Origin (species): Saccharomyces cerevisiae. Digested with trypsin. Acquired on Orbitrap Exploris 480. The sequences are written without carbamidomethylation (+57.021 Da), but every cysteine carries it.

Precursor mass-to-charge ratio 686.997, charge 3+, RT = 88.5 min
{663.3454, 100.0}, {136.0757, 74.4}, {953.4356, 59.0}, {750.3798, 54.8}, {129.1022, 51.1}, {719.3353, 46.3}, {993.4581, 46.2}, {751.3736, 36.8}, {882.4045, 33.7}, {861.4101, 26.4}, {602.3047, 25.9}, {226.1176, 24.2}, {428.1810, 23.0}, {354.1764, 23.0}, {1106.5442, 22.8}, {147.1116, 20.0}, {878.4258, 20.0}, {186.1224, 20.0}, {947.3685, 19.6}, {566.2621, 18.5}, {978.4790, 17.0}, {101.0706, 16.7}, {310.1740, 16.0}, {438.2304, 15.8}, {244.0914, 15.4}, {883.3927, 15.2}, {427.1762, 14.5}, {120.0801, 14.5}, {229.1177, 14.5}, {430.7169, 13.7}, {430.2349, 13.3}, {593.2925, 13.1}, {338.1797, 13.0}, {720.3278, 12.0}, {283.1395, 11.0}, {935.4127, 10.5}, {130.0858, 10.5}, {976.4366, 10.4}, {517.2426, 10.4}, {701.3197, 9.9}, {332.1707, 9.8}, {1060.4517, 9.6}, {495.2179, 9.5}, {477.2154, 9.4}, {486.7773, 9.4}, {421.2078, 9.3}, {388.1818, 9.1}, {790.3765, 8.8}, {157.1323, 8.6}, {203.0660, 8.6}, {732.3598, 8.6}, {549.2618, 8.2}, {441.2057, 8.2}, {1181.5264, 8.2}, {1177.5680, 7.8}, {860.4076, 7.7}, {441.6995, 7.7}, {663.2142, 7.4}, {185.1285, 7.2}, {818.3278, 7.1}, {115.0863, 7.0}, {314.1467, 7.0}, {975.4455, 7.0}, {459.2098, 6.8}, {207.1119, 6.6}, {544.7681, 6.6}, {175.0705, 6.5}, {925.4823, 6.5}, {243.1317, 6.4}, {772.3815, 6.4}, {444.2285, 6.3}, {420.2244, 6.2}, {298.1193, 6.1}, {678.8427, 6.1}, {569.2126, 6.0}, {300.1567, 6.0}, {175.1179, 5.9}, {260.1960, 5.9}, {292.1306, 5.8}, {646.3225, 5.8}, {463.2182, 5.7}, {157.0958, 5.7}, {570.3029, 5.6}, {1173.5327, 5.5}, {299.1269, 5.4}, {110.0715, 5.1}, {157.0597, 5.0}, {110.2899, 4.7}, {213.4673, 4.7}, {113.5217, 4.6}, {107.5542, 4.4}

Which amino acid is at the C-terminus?
Lysine, symbol K.

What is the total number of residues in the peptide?
18 residues long.

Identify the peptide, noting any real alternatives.
#1 SDGKPSFYALDQSPQQYK, 0.99

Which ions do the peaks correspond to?
147.1116 (y1), 310.1740 (y2), 438.2304 (y3), 663.3454 (y5), 332.1707 (y5^2), 750.3798 (y6), 878.4258 (y7), 993.4581 (y8), 1106.5442 (y9), 1177.5680 (y10), 203.0660 (b2), 388.1818 (b4), 719.3353 (b7), 882.4045 (b8), 441.6995 (b8^2), 953.4356 (b9), 477.2154 (b9^2), 1181.5264 (b11), 129.1022 (y1-H2O), 130.0858 (y1-NH3), 420.2244 (y3-H2O), 421.2078 (y3-NH3), 549.2618 (y4-NH3), 646.3225 (y5-NH3), 732.3598 (y6-H2O), 860.4076 (y7-H2O), 861.4101 (y7-NH3), 430.7169 (y7-H2O^2), 975.4455 (y8-H2O), 976.4366 (y8-NH3), 544.7681 (y9-H2O^2), 701.3197 (b7-H2O), 935.4127 (b9-H2O), 175.0705 (a2), 157.1323 (AL-CO internal), 185.1285 (AL internal), 186.1224 (GK internal), 226.1176 (PQ internal), 229.1177 (LD internal), 244.0914 (DQ internal), 354.1764 (PQQ internal), 441.2057 (QSPQ internal), 463.2182 (YALD internal), 495.2179 (PSFY internal), 101.0706 (immonium Q), 120.0801 (immonium F), 136.0757 (immonium Y)

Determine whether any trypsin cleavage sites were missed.
No, none.

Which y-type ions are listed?
y1, y2, y3, y5, y6, y7, y8, y9 and y10.

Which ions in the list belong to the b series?
b2, b4, b7, b8, b9 and b11.